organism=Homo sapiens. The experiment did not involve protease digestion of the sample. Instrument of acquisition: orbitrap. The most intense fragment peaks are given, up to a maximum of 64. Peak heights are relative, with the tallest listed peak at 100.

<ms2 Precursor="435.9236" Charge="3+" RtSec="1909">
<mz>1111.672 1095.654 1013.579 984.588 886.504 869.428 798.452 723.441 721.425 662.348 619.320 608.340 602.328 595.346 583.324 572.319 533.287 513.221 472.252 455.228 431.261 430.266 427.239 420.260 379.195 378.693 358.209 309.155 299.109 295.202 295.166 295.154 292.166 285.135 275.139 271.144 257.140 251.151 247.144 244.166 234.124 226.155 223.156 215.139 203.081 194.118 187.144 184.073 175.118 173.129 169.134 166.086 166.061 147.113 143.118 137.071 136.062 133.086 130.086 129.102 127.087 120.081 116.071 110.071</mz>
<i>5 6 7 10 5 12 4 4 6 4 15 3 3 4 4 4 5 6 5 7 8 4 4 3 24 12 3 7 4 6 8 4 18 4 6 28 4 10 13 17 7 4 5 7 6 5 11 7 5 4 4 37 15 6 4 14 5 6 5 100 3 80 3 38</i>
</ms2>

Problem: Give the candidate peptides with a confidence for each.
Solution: KYKYKSKTLF - firm

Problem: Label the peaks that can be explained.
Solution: Imm-F = 120.081 | y1 = 166.086 | b2-NH3 = 275.139 | b2 = 292.166 | b3 = 420.260 | internal-SKTL = 430.266 | internal-YKY = 455.228 | b4 = 583.324 | y5 = 595.346 | y6 = 723.441 | b6 = 798.452 | y7 = 886.504

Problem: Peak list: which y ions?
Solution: y1, y5, y6 and y7.